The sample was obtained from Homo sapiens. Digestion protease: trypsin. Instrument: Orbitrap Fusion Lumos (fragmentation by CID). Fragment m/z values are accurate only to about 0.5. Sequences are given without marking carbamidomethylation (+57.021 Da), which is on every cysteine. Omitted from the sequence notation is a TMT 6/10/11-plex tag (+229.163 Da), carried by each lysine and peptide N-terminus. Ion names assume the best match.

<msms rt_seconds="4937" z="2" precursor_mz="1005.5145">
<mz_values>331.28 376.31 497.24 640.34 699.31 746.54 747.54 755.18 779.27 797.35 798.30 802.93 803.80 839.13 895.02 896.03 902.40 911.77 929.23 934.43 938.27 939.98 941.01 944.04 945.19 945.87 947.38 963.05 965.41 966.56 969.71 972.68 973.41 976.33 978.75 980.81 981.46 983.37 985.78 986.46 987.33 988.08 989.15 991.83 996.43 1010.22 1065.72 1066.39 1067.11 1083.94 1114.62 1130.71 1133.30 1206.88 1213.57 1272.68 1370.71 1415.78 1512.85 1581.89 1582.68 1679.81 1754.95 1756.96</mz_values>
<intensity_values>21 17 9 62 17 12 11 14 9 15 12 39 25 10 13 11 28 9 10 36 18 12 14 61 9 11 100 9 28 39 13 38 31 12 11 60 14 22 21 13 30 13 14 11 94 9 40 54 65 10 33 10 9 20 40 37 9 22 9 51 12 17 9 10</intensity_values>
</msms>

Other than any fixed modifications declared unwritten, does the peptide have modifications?
Yes. Present: phosphorylation on S3.

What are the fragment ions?
376.31 is y1, 640.34 is y3, 755.18 is y4, 902.40 is y5, 1114.62 is y7, 1213.57 is y8, 1415.78 is y10, 1679.81 is y12, 331.28 is b1, 797.35 is b5, 1370.71 is b10, 1581.89 is y12-H3PO4, 497.24 is b3-H3PO4, 699.31 is b5-H3PO4, 779.27 is b5-H2O, 1272.68 is b10-H3PO4, 981.46 is a7, 996.43 is precursor-H2O++

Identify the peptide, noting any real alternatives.
TPS[Phospho]SDVLVFDYTK
Confidence: 90%
Other candidates: TPSS[Phospho]DVLVFDYTK (10%)

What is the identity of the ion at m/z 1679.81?
Peak m/z 1679.81 -> y12: the last 12 residues (PSSDVLVFDYTK), charge 1+.